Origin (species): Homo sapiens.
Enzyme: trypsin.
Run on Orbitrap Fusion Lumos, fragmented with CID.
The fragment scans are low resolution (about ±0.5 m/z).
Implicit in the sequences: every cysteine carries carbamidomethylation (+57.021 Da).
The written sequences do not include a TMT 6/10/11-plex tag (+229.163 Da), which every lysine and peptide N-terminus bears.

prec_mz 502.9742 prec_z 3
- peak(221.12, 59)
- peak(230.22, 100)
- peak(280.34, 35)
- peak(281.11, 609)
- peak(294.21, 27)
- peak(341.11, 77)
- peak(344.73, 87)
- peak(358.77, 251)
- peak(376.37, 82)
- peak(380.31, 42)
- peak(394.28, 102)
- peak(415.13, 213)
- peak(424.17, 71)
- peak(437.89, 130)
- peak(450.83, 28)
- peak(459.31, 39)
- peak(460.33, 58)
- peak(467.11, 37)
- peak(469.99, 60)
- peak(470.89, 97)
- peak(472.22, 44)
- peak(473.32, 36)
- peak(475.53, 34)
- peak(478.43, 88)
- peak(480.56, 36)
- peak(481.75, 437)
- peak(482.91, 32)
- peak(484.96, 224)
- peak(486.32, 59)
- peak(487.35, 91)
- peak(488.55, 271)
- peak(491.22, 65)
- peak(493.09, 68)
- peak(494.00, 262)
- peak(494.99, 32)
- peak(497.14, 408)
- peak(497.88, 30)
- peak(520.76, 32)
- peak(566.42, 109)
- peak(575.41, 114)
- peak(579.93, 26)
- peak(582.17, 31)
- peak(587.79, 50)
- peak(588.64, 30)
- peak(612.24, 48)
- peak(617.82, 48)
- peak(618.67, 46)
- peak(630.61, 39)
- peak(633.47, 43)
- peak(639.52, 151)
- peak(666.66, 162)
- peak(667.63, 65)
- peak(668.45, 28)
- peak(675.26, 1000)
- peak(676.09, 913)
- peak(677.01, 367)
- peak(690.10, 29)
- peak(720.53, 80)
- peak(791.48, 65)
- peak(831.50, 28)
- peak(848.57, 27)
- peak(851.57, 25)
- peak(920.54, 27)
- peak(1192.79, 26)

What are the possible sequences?
KEASEQK (0.98)

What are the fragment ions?
376.37 is y1+, 633.47 is y3+, 720.53 is y4+, 791.48 is y5+, 920.54 is y6+, 294.21 is b1++, 358.77 is b2++, 394.28 is b3++, 437.89 is b4++, 566.42 is b6++, 486.32 is y2-H2O+, 487.35 is y2-NH3+, 497.14 is precursor-H2O+++

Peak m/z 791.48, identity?
m/z 791.48: y5+, the last 5 residues (ASEQK), charge 1+.